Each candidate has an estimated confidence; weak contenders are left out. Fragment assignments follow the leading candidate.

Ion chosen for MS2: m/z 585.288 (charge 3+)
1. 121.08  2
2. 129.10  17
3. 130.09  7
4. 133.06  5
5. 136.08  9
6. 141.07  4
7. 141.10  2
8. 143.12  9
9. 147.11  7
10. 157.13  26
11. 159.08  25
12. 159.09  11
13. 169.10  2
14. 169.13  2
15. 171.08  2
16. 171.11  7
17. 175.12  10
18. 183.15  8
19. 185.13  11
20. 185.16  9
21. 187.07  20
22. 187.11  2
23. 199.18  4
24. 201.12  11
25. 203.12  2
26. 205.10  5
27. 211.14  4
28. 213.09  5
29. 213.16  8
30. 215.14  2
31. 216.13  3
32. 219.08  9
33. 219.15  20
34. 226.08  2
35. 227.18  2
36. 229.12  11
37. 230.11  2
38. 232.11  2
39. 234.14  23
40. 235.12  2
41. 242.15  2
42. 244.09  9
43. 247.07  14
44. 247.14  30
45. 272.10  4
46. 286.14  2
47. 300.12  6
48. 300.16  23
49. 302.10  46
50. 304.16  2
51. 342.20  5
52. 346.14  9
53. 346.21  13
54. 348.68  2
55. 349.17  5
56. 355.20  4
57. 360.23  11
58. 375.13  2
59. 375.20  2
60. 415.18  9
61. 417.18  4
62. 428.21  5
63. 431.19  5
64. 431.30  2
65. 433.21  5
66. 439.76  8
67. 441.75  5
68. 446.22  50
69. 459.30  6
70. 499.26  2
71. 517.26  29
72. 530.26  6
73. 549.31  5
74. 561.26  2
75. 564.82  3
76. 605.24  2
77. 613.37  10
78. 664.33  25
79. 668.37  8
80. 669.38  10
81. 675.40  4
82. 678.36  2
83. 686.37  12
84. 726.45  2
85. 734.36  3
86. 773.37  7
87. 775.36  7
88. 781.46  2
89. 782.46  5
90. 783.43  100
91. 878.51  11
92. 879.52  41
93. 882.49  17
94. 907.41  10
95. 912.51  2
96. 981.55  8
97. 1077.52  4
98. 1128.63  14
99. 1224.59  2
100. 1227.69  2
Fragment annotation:
147.11: y1 +K
234.14: y2 +S
349.17: y3 +D
446.22: y4 +P
517.26: y5 +A
664.33: y6 +F
907.41: y8 +DQ
1077.52: y10 +GI
1224.59: y11 +F
185.13: b2 +AL
300.16: b3 +D
431.19: b4 +M
530.26: b5 +V
734.36: b7 +FG
129.10: y1-H2O
130.09: y1-NH3
216.13: y2-H2O
428.21: y4-H2O
499.26: y5-H2O
775.36: y7-NH3
157.13: a2
286.14: internal GID
300.12: internal PDS
304.16: internal VFG
346.14: internal DMV
433.21: internal FGID
Proposed sequence: ALDMVFGIDQFAPDSK
Estimated probability: 0.99
Also possible: none
Modified residues: none; Chemical formula: C79H120N18O25S; Intensity explained: 30%; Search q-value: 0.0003; Protein's organism: Nematostella vectensis

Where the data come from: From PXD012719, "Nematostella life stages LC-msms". Sampled organism(s): Nematostella vectensis. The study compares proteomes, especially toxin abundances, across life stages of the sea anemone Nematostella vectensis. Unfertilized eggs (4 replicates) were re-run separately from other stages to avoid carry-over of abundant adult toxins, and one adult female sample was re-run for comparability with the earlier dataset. The protease here was trypsin. Spectra from Q Exactive. Note that fragments of known charge are reported as if singly charged.